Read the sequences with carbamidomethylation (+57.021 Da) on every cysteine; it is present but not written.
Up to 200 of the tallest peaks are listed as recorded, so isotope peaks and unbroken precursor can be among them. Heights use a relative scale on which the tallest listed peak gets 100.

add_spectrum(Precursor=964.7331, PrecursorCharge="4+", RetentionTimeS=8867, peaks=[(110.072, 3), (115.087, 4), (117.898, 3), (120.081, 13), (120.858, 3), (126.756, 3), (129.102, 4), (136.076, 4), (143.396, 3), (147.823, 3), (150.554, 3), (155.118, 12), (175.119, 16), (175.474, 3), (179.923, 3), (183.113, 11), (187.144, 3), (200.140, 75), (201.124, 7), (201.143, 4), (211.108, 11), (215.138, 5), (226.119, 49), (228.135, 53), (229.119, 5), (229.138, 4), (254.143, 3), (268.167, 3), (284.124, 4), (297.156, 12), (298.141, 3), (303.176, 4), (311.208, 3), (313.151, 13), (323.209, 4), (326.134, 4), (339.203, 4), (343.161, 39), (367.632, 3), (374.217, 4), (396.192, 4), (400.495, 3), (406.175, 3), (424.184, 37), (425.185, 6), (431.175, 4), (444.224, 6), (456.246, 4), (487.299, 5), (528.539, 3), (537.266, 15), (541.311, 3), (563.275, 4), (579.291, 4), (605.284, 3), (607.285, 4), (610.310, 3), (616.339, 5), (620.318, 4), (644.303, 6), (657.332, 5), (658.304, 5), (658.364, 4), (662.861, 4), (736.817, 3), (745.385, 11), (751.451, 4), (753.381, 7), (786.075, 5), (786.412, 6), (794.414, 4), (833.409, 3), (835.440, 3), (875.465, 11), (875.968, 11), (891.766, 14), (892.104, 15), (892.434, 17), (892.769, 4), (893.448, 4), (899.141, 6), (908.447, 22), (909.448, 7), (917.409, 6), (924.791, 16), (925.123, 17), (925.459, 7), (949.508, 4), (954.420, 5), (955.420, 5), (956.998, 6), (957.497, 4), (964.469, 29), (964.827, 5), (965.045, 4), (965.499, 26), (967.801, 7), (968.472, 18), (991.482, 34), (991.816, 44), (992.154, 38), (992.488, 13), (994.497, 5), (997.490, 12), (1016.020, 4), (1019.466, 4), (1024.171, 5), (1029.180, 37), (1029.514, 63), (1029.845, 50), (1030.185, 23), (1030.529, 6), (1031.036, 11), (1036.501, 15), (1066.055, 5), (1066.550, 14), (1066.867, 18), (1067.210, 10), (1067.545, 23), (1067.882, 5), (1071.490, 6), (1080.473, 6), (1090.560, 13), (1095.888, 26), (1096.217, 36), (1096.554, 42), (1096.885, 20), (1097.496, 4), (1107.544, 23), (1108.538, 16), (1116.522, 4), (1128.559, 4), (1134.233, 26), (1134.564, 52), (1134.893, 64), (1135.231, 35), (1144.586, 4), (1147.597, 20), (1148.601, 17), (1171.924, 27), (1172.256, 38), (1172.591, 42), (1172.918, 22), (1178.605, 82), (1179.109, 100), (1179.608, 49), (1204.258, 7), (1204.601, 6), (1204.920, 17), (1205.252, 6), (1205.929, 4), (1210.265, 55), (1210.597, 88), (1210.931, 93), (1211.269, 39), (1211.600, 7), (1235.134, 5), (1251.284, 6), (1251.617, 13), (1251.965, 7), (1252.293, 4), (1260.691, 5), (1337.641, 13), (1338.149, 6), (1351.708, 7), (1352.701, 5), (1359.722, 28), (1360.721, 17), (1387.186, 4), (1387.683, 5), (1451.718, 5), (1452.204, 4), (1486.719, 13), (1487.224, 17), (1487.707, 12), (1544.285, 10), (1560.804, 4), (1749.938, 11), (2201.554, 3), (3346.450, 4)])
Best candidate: NLDLDSIIAEVKAQ(+0.98)YEEIAQRSRAEAESWYQTK - 0.30; NLDLDSIIAEVKAQYEEIAQ(+0.98)RSRAEAESWYQTK - 0.30; NLDLDSIIAEVKAQYEEIAQRSRAEAESWYQ(+0.98)TK - 0.25
Positional isomers that this scan does not fully resolve.
Precursor neutral mass: 3854.903 Da
Annotation for the leading candidate: y1-H2O = 129.102 | imm Y = 136.076 | SI-H2O internal = 183.113 | a2 = 200.140 | SI internal = 201.124 | a2 M+1 = 201.143 | b2-NH3 = 211.108 | b2 = 228.135 | LD internal = 229.119 | b2 M+1 = 229.138 | b3-NH3 = 326.134 | b3 = 343.161 | DLDS internal = 431.175 | b4 = 456.246 | b6 = 658.304 | b7-H2O = 753.381 | y22^3 = 891.766 | y22^3 M+1 = 892.104 | y22^3 M+2 = 892.434 | y22^3 M+3 = 892.769 | b16-H2O^2 = 893.448 | y23^3 = 924.791 | y23^3 M+1 = 925.123 | y23^3 M+2 = 925.459 | y24^3 = 967.801 | y25^3 = 991.482 | y25^3 M+1 = 991.816 | y25^3 M+2 = 992.154 | y25^3 M+3 = 992.488 | y26^3 = 1029.180 | y26^3 M+1 = 1029.514 | y26^3 M+2 = 1029.845 | y26^3 M+3 = 1030.185 | b10-H2O = 1066.550 | y27^3 = 1066.867 | y27^3 M+1 = 1067.210 | y27^3 M+2 = 1067.545 | y27^3 M+3 = 1067.882 | y28^3 = 1095.888 | y28^3 M+1 = 1096.217 | y28^3 M+2 = 1096.554 | y28^3 M+3 = 1096.885 | y29^3 = 1134.233 | y29^3 M+1 = 1134.564 | y29^3 M+2 = 1134.893 | y29^3 M+3 = 1135.231 | y30^3 = 1171.924 | y30^3 M+1 = 1172.256 | y30^3 M+2 = 1172.591 | y30^3 M+3 = 1172.918 | y31^3 = 1210.265 | y31^3 M+1 = 1210.597 | y31^3 M+2 = 1210.931 | y31^3 M+3 = 1211.269 | y25^2 = 1486.719 | y25^2 M+1 = 1487.224

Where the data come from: organism=Homo sapiens. The digest was prepared with trypsin. Ions fragmented via HCD.